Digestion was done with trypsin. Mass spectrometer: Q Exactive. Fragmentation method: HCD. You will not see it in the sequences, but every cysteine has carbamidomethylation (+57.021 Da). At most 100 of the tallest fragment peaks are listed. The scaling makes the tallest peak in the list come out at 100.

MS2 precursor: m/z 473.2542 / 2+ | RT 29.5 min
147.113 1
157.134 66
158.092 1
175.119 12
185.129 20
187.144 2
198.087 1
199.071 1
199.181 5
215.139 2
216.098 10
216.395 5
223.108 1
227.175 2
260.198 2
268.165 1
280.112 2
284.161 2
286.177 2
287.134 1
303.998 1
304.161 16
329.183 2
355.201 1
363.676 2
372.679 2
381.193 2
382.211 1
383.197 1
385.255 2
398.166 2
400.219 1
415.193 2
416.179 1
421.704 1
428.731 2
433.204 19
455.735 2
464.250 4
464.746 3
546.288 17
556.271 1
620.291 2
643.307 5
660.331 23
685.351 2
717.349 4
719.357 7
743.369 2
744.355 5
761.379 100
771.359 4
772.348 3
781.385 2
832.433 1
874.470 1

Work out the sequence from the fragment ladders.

Neutral precursor mass: 944.494 Da, from m/z 473.2542 at charge 2+.

The y-ion series, read from the C-terminus, with a start of 19.018 (water plus a proton):
y1 175.119: +156.101 = R
y2 304.161: +129.042 = E
y3 433.204: +129.043 = E
y4 546.288: +113.084 = L/I
y5 660.331: +114.043 = N
y6 761.379: +101.048 = T
y7 874.470: +113.091 = L/I
From the last y ion up to MH+: 71.03 = A

b ladder as read from the N-terminus, with a proton (1.007) as the base:
b2 185.129: +184.122 = a gap (could be A + L/I, in either order)
b3 286.177: +101.048 = T
b4 400.219: +114.042 = N

Matched peptide: AITNIEER. Calculated mass: 944.493 Da. The steps do not tell L from I, so the letters chosen there are not shown by the ladders.

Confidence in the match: 99%
Ion assignments: 157.134 (a2), 158.092 (y1-NH3), 175.119 (y1), 185.129 (b2), 187.144 (internal IT-CO), 198.087 (internal TN-H2O), 215.139 (internal IT), 216.098 (internal TN), 268.165 (b3-H2O), 286.177 (b3), 287.134 (y2-NH3), 304.161 (y2), 329.183 (internal ITN), 372.679 (y6-NH3^2+), 381.193 (y6^2+), 382.211 (b4-H2O), 400.219 (b4), 415.193 (y3-H2O), 416.179 (y3-NH3), 428.731 (y7-H2O^2+), 433.204 (y3), 464.250 (prec-H2O^2+), 546.288 (y4), 643.307 (y5-NH3), 660.331 (y5), 743.369 (y6-H2O), 744.355 (y6-NH3), 761.379 (y6), 874.470 (y7)